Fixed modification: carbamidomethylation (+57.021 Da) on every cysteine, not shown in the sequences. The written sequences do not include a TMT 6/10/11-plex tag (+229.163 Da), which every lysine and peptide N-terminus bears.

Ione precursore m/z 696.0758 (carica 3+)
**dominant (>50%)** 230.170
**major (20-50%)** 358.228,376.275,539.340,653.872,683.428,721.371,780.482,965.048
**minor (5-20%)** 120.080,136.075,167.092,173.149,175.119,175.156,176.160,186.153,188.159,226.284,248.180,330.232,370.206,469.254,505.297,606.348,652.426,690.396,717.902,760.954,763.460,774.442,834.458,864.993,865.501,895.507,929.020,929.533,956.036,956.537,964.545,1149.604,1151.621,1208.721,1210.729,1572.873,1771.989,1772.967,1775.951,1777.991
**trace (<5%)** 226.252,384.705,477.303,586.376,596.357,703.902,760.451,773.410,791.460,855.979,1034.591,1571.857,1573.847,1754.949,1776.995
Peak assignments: 376.275 [y(1) +K], 539.340 [y(2) +Y], 652.426 [y(3) +L], 780.482 [y(4) +Q], 895.507 [y(5) +D], 683.428 [y(7)^2 +LK], 791.460 [y(9)^2 +TD], 864.993 [y(10)^2 +F], 358.228 [b(1) +Q], 505.297 [b(2) +F], 606.348 [b(3) +T], 721.371 [b(4) +D], 834.458 [b(5) +L], 596.357 [b(6)^2 +K], 653.872 [b(7)^2 +D], 717.902 [b(8)^2 +Q], 774.442 [b(9)^2 +L], 855.979 [b(10)^2 +Y], 763.460 [y(4)-NH3], 330.232 [a(1)], 477.303 [a(2)], 690.396 [prec-NH3^3], 586.376 [internal DLK], 120.080 [imm F], 136.075 [imm Y], 230.170 [tag ion], 865.501 [y(10)^2 isotope]
First choice: QFTDLKDQLYK
Probability correct: 0.99
Modifications: only the fixed ones
Chemical formula: C88[13C]12H159N18[15N]3O26
Matched intensity: 62%
Bond coverage: 10 of 10
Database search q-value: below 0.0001
Protein match: Breast cancer metastasis-suppressor 1-like protein (BRMS1L, Q5PSV4)
Protein positions: 71-81
Precursor neutral mass: 2085.206 Da
Stretches of unproven order: none

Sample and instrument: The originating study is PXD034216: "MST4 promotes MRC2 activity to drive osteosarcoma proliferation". The sample was taken from Homo sapiens. Sample details: strain: SaOS-2; material: osteosarcoma cells; tmt mix: MST4 overexpression and empty vector control, three replicates each. Enzyme used for proteolysis: trypsin. Fragmentation: HCD; instrument: Orbitrap Fusion.